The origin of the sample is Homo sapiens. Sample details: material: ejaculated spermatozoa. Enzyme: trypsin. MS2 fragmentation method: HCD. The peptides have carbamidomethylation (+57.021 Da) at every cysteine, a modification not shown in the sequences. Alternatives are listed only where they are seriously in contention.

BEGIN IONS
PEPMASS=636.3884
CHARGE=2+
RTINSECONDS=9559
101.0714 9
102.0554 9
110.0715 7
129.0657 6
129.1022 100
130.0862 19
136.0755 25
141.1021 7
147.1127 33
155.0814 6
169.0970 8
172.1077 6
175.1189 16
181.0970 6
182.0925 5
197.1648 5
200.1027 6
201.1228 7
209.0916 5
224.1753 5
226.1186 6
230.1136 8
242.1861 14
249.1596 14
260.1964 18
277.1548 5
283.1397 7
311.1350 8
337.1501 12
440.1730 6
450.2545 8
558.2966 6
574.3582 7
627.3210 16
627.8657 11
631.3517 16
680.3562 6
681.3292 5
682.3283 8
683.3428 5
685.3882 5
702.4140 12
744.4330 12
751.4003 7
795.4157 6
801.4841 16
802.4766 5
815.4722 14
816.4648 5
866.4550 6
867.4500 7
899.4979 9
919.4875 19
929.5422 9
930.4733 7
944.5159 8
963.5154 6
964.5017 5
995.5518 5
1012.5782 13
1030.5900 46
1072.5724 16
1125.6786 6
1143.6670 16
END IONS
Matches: {"KLTQVQNSLLK": "99%"}
PTMs: none; From protein: Polyamine-modulated factor 1-binding protein 1 (PMFBP1, Q8TBY8); Position in protein: 416-426; Protein's organism: Homo sapiens; Measured neutral mass: 1270.762 Da
Explained peaks: imm(Q) 101.0714 | y1-H2O 129.1022 | y1-NH3 130.0862 | y1 147.1127 | b2-H2O 224.1753 | b2 242.1861 | y2 260.1964 | b8^2 450.2545 | y5 574.3582 | y6-NH3 685.3882 | y6 702.4140 | y7 801.4841 | b8 899.4979 | y8 929.5422 | b9-NH3 995.5518 | b9 1012.5782 | y9 1030.5900 | y10 1143.6670